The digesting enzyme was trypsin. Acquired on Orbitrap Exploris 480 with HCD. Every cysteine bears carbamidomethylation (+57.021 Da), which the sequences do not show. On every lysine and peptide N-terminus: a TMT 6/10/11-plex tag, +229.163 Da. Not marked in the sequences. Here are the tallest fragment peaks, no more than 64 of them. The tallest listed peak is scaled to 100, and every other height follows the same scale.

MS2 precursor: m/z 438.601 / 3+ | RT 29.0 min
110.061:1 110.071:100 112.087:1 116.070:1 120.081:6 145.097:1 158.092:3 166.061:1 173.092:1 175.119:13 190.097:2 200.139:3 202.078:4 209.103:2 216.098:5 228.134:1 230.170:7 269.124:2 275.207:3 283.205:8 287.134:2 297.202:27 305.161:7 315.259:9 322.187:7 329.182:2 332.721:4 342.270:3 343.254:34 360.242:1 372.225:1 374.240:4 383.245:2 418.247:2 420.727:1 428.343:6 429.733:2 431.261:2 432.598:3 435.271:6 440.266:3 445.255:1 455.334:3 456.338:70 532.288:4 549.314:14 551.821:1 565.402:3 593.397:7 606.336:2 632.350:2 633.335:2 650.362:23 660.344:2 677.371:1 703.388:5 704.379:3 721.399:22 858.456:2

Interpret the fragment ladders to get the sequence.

Neutral precursor mass: 1312.781 Da, from m/z 438.601 at charge 3+.

From the C-terminus, the y series, with water plus one proton (19.018) as its origin:
y1 175.119: +156.101 = R
y2 322.187: +147.068 = F
y3 435.271: +113.084 = L/I
y4 549.314: +114.043 = N
y5 650.362: +101.048 = T
y6 721.399: +71.037 = A
y7 858.456: +137.057 = H
Gap between the last y ion and the whole peptide (MH+): 455.33 = maybe L/I + L/I, after taking off the terminal +229.16

b series, N-terminal end first, starting from the mass of a proton (1.007):
b1 343.254: +342.247 = L/I with the terminal +229.16
b2 456.338: +113.084 = L/I
b3 593.397: +137.059 = H

Assigned peptide IIHATNIFR, theoretical mass 1312.782 Da. The ladders do not distinguish L from I.

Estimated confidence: 99%
Peak labels: {"175.119": "y1 +R", "322.187": "y2 +F", "435.271": "y3 +I", "549.314": "y4 +N", "650.362": "y5 +T", "721.399": "y6 +A", "858.456": "y7 +H", "429.733": "y7^2", "343.254": "b1 +I", "456.338": "b2 +I", "593.397": "b3 +H", "297.202": "b3^2", "332.721": "b4^2 +A", "383.245": "b5^2 +T", "440.266": "b6^2 +N", "158.092": "y1-NH3", "305.161": "y2-NH3", "418.247": "y3-NH3", "532.288": "y4-NH3", "632.350": "y5-H2O", "633.335": "y5-NH3", "703.388": "y6-H2O", "704.379": "y6-NH3", "420.727": "y7-H2O^2", "374.240": "b5-H2O^2", "431.261": "b6-H2O^2", "315.259": "a1", "428.343": "a2", "565.402": "a3", "432.598": "precursor-H2O^3", "145.097": "internal AT-CO", "173.092": "internal AT", "200.139": "internal NI-CO", "209.103": "internal HA", "216.098": "internal TN", "228.134": "internal NI", "269.124": "internal ATN-H2O", "287.134": "internal ATN", "329.182": "internal TNI", "110.071": "H immonium", "112.087": "R-NH3 immonium", "120.081": "F immonium", "230.170": "tag ion"}